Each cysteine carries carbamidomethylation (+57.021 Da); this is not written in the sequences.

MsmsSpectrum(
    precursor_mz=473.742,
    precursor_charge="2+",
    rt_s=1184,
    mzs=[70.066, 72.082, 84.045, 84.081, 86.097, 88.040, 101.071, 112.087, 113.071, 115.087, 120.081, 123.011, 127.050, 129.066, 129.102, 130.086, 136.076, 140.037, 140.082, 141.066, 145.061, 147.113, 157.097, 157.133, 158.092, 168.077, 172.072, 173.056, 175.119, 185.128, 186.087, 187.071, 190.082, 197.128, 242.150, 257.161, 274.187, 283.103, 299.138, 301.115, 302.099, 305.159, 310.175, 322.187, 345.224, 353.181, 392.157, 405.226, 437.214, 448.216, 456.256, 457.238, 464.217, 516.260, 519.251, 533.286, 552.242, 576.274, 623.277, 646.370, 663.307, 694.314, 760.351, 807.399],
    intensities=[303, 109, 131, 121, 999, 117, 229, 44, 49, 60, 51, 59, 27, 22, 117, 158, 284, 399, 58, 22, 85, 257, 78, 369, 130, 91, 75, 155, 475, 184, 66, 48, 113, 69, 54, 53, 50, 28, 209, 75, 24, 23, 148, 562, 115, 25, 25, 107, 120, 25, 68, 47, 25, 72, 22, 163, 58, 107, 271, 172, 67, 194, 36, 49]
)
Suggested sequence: DGQLQMVR (very high)
Cleavages seen: 6 of 7
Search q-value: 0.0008
Protein: Tenascin-X (TNXB, P22105)
Position in protein: 1919-1926
Species: Homo sapiens
Order taken from the database: D1-G2
Interpreted peaks: immonium V at 72.082 | immonium Q-NH3 at 84.045 | immonium L/I at 86.097 | a1 at 88.040 | immonium Q at 101.071 | immonium R-NH3 at 112.087 | a2 at 145.061 | y1-NH3 at 158.092 | b2 at 173.056 | y1 at 175.119 | y2-NH3 at 257.161 | y2 at 274.187 | b3-H2O at 283.103 | b3 at 301.115 | y3 at 405.226 | y4-NH3 at 516.260 | y4 at 533.286 | y5 at 646.370
Looks chimeric with: QGPSGASGER (2+, m/z 473.22): b2 at 186.087 | y4 at 448.216 | y5 at 519.251 | y6 at 576.274 | y7 at 663.307

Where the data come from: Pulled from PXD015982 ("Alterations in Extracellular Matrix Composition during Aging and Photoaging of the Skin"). Derived from Homo sapiens. Sample details: material: skin, hip. Digestion: trypsin. Mass spectrometer: LTQ Orbitrap Velos.